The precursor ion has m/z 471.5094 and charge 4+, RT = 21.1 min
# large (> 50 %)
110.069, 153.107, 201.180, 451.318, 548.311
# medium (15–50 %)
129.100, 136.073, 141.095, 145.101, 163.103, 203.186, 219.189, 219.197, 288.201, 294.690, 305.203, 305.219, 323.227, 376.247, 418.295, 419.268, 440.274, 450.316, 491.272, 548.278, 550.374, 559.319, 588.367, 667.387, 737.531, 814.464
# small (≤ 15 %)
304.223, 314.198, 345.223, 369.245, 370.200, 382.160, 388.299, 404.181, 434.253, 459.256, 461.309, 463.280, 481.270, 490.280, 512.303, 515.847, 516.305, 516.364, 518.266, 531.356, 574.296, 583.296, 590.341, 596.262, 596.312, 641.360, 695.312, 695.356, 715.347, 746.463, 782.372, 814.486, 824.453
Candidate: [iTRAQ8plex]-ADGFAGVFPEHK[iTRAQ8plex]
Confidence in the match: almost certain, 99%
Molecular formula: C73[13C]14H131N21[15N]2O23; Explained intensity: 27%; Bond coverage: 8 of 11; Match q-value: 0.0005; Neutral mass: 1882.008 Da; Order not shown by the fragments: G3-F4, G6-V7, P9-E10
Peak labels: imm(H) 110.069 | y2++ 294.690 | b1 376.247 | y1 451.318 | a2 463.280 | y5++ 481.270 | b2 491.272 | y7++ 559.319 | y2 588.367 | b4 695.356 | y4 814.464

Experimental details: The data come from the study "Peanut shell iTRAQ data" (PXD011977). Taxonomy: Arachis hypogaea. The sample: run type: fraction series; material: shell; extract: high-pH reversed-phase peptide fraction; itraq channels: mixed treatment conditions. Protease used: trypsin. The instrument used was TripleTOF 5600.